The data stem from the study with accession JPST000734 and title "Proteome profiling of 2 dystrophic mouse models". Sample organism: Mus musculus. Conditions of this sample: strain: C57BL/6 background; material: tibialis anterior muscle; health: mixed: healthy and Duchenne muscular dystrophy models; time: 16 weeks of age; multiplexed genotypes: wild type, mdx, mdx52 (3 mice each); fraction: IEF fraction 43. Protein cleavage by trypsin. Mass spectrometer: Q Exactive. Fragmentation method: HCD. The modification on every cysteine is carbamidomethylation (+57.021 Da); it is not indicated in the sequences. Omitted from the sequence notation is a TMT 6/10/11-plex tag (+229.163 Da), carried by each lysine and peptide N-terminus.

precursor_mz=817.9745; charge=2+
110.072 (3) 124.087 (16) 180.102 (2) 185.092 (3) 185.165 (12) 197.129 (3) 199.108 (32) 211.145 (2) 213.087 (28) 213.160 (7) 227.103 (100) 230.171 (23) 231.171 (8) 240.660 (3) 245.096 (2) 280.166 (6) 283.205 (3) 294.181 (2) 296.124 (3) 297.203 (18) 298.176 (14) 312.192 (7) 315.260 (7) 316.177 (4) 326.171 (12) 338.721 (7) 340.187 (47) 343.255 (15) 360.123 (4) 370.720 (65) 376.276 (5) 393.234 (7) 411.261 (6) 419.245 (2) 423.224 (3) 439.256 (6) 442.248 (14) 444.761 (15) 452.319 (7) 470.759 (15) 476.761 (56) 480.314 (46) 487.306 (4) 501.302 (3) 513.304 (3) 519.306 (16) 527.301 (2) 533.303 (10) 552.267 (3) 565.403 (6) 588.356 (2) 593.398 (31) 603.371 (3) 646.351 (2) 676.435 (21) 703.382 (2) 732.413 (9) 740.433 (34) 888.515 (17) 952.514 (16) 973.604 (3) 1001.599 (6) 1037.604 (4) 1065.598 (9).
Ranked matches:
1) IHIM(+15.99)PDIPEIVL: 99%
Chemical formula: C73[13C]4H128N15[15N]O20S
Calculated mass: 1633.9316 Da
Matched intensity: 47%
Species: Mus musculus
Neutral mass: 1633.934 Da
Order taken from the database: P5-D6, P8-E9, V11-L12
Fragment assignments: 476.761 (b6++), 340.187 (int(IPE)), 480.314 (b2), 740.433 (b4), 593.398 (b3), 230.171 (cleaved tag), 676.435 (b4-CH4SO), 888.515 (b6-CH4SO), 952.514 (b6), 343.255 (b1), 326.171 (int(PDI)), 533.303 (b7++), 1065.598 (b7), 231.171 (y2), 213.160 (y2-H2O), 315.260 (a1), 452.319 (a2), 1001.599 (b7-CH4SO), 439.256 (int(PEIV)), 565.403 (a3), 360.123 (int(M(+15.99)PD)), 1037.604 (a7), 552.267 (int(PDIPE)), 423.224 (int(PDIP)), 110.072 (immonium H), 646.351 (b9++)